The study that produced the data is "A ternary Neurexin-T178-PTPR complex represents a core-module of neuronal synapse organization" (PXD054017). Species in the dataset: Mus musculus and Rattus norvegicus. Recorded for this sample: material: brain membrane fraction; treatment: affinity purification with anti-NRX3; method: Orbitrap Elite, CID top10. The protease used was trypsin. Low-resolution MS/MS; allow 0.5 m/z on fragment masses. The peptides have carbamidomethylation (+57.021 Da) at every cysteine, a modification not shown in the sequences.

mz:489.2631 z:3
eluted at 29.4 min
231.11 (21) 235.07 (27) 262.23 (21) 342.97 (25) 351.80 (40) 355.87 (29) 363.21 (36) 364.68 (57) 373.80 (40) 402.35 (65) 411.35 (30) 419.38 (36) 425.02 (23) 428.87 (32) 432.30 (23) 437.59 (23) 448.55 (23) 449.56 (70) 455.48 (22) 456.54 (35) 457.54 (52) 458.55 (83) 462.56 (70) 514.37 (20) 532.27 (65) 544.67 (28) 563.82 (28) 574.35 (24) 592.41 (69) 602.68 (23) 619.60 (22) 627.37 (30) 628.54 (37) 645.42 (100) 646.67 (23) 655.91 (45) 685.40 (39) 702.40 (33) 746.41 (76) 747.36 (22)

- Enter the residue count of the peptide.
  Its length is 13 residues.

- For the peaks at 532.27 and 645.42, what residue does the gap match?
  The residue mass of leucine or isoleucine (L/I) is 113.08, which matches the gap of 113.15.

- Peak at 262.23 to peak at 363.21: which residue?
  The distance between the peaks is 100.98, which fits the residue mass of threonine (T), 101.05.

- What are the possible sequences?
  HPSPLLTQTQTSR
ID confidence: near certain
Other candidates: none

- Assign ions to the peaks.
  b2: 235.07
y2: 262.23
y3: 363.21
b7(2+): 373.80
y7(2+): 411.35
b5-H2O: 514.37
b5: 532.27
y10-H2O(2+): 563.82
y5-H2O: 574.35
y5: 592.41
b6: 645.42
b7: 746.41
b7 iso1: 747.36

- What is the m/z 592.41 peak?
  At m/z 592.41 the ion is y5, which denotes the last 5 residues (TQTSR), charge 1+.